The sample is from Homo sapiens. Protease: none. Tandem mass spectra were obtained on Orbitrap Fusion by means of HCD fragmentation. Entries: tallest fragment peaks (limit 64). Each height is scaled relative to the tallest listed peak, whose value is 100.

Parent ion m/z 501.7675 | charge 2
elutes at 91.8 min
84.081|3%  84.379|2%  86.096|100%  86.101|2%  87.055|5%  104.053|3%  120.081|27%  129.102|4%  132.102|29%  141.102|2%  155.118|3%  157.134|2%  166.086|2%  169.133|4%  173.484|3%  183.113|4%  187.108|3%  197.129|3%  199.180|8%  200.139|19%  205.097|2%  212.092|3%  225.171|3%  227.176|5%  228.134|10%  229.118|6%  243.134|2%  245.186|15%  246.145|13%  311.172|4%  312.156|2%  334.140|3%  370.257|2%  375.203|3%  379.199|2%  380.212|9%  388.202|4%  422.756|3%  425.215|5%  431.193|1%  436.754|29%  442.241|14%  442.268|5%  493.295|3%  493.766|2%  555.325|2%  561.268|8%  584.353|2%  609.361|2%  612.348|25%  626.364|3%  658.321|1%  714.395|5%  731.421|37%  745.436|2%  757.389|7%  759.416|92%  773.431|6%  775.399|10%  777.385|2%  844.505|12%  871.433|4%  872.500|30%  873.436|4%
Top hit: NIFGEPVNL, confident
Modifications: none
Chemical formula: C46H71N11O14
Monoisotopic mass: 1001.5182 Da
Mass error: +2.2 ppm
Matched intensity: 41%
Cleavages seen: 6 of 8
Protein: Leucine-rich repeat and coiled-coil domain-containing protein 1 (LRRCC1, Q9C099)
Residues: 201-209
Taxon: Homo sapiens
Observed mass: 1001.520 Da
Peak annotations: 132.102 = y(1) | 246.145 = y(2) | 442.268 = y(4) | 775.399 = y(7) | 228.134 = b(2) | 375.203 = b(3) | 561.268 = b(5) | 658.321 = b(6) | 757.389 = b(7) | 871.433 = b(8) | 229.118 = y(2)-NH3 | 87.055 = a(1) | 200.139 = a(2) | 311.172 = internal-PVN | 334.140 = internal-FGE | 431.193 = internal-FGEP | 86.096 = imm(L/I) | 120.081 = imm(F)